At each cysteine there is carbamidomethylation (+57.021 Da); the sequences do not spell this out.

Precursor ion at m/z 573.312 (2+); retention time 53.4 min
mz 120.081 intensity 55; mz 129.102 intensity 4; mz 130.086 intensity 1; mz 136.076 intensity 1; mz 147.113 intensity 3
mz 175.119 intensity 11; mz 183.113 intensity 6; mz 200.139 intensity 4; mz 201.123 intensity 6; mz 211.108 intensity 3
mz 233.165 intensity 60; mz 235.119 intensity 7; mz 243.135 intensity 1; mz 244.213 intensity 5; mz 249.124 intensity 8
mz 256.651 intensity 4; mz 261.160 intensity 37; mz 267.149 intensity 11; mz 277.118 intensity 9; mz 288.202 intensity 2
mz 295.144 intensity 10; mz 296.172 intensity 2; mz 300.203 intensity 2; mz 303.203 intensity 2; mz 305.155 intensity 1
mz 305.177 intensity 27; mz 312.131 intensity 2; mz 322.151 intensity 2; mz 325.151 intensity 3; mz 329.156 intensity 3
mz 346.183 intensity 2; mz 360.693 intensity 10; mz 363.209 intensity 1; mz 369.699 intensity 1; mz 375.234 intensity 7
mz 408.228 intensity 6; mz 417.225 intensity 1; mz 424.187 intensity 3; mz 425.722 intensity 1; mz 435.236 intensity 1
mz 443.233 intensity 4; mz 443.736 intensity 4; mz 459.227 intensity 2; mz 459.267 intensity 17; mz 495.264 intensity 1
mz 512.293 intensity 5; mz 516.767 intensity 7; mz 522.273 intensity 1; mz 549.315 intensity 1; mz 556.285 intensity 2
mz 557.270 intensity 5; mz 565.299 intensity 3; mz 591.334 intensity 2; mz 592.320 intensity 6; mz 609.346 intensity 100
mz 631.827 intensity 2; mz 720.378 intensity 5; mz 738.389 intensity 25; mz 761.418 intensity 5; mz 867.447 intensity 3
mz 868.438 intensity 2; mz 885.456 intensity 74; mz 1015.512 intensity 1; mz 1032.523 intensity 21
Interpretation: IFFEPHSIR (99%)
PTMs: none
Elemental formula: C55H80N14O13
Monoisotopic mass: 1144.6029 Da
Precursor neutral mass: 1144.609 Da
Order not fixed by the main ion series: none
Peak annotations: Imm-F (120.081), y1 (175.119), int(SI-H2O) (183.113), int(SI) (201.123), a2 (233.165), int(PH) (235.119), int(FE-CO) (249.124), y4^2 (256.651), b2 (261.160), int(FF-CO) (267.149), int(FE) (277.118), y2 (288.202), int(FF) (295.144), y5-H2O^2 (296.172), y5^2 (305.177), int(PHS) (322.151), y6-H2O^2 (360.693), y6^2 (369.699), y3 (375.234), b3 (408.228), int(FFE) (424.187), int(PHSI) (435.236), y7^2 (443.233), y7^2 13C (443.736), y4-NH3 (495.264), y4 (512.293), y8^2 (516.767), y5-H2O (591.334), y5-NH3 (592.320), y5 (609.346), y6-H2O (720.378), y6 (738.389), y7-H2O (867.447), y7-NH3 (868.438), y7 (885.456), y8 (1032.523)

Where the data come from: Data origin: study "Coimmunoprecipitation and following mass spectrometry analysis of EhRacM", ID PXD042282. The sample material stems from Entamoeba histolytica HM-1:IMSS. Experimental condition: strain: HM-1:IMSS; material: trophozoites; genotype: empty vector (pEhEx-HA mock); treatment: DSP crosslinking; medium: BIS medium; extract: anti-HA co-immunoprecipitation eluate. Enzyme: trypsin. The measurements were made on Orbitrap Fusion Lumos.